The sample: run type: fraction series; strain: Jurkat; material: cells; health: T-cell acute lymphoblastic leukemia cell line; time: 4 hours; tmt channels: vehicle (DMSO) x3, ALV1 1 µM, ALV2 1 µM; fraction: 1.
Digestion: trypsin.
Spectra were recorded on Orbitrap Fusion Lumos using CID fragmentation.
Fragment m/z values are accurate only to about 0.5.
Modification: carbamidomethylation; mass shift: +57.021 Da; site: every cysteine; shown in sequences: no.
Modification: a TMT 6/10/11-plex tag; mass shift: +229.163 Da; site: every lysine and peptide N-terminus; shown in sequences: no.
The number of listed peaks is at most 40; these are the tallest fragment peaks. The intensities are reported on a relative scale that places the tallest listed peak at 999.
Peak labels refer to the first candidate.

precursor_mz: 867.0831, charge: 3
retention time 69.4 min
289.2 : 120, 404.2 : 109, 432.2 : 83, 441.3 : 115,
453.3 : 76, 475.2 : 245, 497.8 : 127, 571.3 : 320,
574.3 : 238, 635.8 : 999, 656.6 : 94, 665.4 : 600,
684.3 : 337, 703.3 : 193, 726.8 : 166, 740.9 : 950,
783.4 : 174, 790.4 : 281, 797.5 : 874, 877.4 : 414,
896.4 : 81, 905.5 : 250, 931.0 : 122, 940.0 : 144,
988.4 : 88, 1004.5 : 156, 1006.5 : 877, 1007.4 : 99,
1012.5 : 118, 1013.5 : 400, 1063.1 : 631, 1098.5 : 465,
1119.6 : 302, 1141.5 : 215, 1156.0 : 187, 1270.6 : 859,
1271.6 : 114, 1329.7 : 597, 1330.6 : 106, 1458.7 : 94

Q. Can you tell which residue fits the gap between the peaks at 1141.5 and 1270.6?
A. Between the peaks lies a gap of 129.1, matching glutamate (E), for which the residue mass is 129.0.

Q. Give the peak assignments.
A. y2 +NR (289.2), y3 +D (404.2), y4 +A (475.2), y5 +V (574.3), y6 +E (703.3), y7 +S (790.4), y8 +S (877.4), y9 +E (1006.5), y10 +I (1119.6), y12 +PL (1329.7), y12²⁺ (665.4), y13 +E (1458.7), b8 (1012.5), b9 +E (1141.5), b9²⁺ (571.3), b10 +E (1270.6), b10²⁺ (635.8), b11²⁺ +P (684.3), b12²⁺ +L (740.9), b13²⁺ +I (797.5), b15²⁺ +ES (905.5), b17²⁺ +SE (1013.5), b18²⁺ +V (1063.1), b19²⁺ +A (1098.5), b20²⁺ +D (1156.0), y9-H2O (988.4), y12-H2O²⁺ (656.6), b7-H2O²⁺ (441.3), b15-H2O²⁺ (896.4), b16-H2O²⁺ (940.0), b17-H2O²⁺ (1004.5), y9+i (1007.4), b10+i (1271.6), y12+i (1330.6)

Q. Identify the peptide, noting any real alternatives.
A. GHDEGSSLEEPLIESSEVADNR - confident, 99%

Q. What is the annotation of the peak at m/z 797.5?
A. Ion b13²⁺ is the peak at m/z 797.5: the first 13 residues (GHDEGSSLEEPLI), charge 2+.